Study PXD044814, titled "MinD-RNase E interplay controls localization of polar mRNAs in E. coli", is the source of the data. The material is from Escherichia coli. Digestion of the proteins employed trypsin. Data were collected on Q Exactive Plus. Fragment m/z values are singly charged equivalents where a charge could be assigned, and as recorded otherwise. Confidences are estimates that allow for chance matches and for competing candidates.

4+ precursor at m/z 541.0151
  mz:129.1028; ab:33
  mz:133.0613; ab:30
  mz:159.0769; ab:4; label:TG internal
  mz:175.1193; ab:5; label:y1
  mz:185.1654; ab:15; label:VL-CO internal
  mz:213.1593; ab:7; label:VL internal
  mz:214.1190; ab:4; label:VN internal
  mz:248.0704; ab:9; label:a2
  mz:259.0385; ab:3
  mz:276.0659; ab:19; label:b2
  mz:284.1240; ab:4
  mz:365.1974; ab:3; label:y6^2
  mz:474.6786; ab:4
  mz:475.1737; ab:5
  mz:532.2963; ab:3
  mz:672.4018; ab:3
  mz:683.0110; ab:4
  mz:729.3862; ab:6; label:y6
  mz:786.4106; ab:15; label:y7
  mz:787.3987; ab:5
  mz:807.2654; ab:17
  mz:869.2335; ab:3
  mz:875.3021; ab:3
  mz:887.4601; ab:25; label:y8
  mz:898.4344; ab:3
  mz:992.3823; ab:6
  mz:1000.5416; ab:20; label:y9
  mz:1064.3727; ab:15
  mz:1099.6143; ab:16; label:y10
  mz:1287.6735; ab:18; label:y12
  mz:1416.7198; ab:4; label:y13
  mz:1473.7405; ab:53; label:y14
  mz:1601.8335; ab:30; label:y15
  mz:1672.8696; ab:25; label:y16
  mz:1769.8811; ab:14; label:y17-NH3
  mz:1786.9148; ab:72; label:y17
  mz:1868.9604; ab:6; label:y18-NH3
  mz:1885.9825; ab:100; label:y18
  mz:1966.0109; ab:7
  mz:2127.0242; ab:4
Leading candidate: DC[Carbamidomethyl]VNAKGEGMVLTGPKEAER (very high)
PTMs: carbamidomethylation on C2 | Formula: C88H149N27O32S2 | Calculated mass: 2160.0303 Da | Intensity explained: 75% | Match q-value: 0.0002 | Residues whose order the peaks leave open: D1-C2, G9-M10, P15-E19